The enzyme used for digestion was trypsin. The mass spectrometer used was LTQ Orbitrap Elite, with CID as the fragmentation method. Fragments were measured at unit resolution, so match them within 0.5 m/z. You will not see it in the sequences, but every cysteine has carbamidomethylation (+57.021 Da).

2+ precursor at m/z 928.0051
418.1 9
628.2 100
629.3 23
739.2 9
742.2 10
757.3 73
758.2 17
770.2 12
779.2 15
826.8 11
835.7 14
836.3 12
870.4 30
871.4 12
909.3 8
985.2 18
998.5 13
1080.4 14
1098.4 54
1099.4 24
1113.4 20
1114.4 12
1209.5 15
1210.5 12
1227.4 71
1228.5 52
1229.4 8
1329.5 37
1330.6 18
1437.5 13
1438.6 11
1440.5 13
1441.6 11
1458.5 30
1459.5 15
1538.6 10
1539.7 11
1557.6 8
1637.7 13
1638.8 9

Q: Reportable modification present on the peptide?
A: No reportable modification.

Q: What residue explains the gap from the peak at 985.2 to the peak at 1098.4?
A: The step is 113.2; leucine or isoleucine (L/I) has residue mass 113.1 and matches it.

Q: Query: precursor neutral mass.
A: Using (m/z − 1.00728) × 2, the mass is 1853.996 Da.

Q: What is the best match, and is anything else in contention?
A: AILVETDDQIEPLTVAK
ID confidence: secure, 99%
Next best: none

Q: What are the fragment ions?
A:
418.1  y4+
628.2  y6+ +PL
757.3  y7+ +E
870.4  y8+ +I
998.5  y9+ +Q
1113.4  y10+ +D
1228.5  y11+ +D
1329.5  y12+ +T
1458.5  y13+ +E
1557.6  y14+ +V
779.2  y14++
835.7  y15++ +L
742.2  b7+
985.2  b9+ +DQ
1098.4  b10+ +I
1227.4  b11+ +E
1437.5  b13+ +PL
1538.6  b14+ +T
1637.7  b15+ +V
739.2  y7-H2O+
1440.5  y13-H2O+
1539.7  y14-H2O+
770.2  y14-H2O++
826.8  y15-H2O++
1080.4  b10-H2O+
1209.5  b11-H2O+
629.3  y6+ isotope
758.2  y7+ isotope
871.4  y8+ isotope
1099.4  b10+ isotope
1114.4  y10+ isotope
1229.4  y11+ isotope
1330.6  y12+ isotope
1438.6  b13+ isotope
1441.6  y13-H2O+ isotope
1459.5  y13+ isotope
1638.8  b15+ isotope